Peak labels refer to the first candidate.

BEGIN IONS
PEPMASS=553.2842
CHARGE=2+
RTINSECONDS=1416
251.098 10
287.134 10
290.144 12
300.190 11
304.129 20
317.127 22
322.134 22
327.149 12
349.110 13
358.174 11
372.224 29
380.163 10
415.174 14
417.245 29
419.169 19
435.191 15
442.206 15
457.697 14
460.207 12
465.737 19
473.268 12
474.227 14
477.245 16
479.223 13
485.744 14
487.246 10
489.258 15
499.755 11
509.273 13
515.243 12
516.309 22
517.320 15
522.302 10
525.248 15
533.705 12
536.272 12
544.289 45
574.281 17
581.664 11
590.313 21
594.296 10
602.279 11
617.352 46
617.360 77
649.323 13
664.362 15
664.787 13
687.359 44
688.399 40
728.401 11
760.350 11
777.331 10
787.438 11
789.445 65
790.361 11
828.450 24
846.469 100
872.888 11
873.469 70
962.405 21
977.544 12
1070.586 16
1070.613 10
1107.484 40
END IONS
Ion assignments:
846.469	y8
617.360	y5
789.445	y7
688.399	y6
417.245	y3
828.450	y8-H2O
516.309	y4
317.127	b4
489.258	y9²⁺
287.134	y2-NH3
Leading candidate: AGMGTATVIER
Probability correct: 0.99
Mods: none
Monoisotopic mass: 1104.5597 Da
Explained intensity: 31%
Protein match: 3-ketoacyl-CoA thiolase (CCNA_00075, A0A0H3C565)
Taxon: Caulobacter vibrioides
Precursor neutral mass: 1104.554 Da
Peptide ends: one end was not made by the enzyme
Residues the ladder does not order: A1-G2, I9-R11

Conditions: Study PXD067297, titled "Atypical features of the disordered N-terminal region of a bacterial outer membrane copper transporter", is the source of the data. Organism(s): Caulobacter vibrioides NA1000. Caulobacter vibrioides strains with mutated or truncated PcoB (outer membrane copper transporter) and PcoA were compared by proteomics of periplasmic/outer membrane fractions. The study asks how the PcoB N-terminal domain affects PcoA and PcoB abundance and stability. Experimental condition: strain: NA1000; medium: PYE. Enzyme: trypsin. The mass spectrometer used for acquisition was timsTOF Pro.